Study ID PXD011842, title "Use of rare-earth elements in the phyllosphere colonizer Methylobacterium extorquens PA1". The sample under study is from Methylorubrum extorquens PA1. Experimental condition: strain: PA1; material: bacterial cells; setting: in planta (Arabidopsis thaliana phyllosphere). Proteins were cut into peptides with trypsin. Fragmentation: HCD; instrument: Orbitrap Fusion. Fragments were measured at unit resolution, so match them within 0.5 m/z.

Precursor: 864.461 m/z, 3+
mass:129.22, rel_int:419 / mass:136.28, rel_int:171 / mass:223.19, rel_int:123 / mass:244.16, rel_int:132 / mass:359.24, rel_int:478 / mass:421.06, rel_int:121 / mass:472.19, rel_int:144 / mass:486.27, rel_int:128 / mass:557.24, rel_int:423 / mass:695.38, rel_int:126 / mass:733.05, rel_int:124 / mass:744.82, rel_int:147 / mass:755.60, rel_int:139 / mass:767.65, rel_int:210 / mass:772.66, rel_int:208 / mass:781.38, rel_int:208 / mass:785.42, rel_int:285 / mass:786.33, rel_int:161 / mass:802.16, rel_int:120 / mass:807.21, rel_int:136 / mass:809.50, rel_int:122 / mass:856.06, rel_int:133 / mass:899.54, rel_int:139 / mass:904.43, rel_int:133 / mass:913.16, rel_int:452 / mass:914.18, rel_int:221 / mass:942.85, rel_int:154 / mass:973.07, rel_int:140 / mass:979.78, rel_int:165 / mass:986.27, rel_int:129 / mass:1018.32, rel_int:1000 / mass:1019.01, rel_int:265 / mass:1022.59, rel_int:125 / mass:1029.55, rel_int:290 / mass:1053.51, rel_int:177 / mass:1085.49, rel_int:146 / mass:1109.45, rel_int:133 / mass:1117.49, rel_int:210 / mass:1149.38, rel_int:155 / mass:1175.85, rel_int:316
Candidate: LKDEAPLPLAAQDSATGKPITDPSR
Estimated probability: 90%
PTMs: none; Molecular formula: C112H187N31O39; Monoisotopic mass: 2590.3602 Da; Matched intensity: 45%; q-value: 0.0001; Protein match: Putative aliphatic sulfonates-binding protein (KEC54_18435, A0AAX3WEK9)
Peaks accounted for: 359.24 [y3], 486.27 [b4], 557.24 [b5], 772.66 [y15^2+], 785.42 [y7], 786.33 [y7 M+1], 913.16 [y18^2+], 1018.32 [y20^2+], 1053.51 [y21^2+ or y10-H2O], 1117.49 [b22^2+], 1175.85 [y23^2+]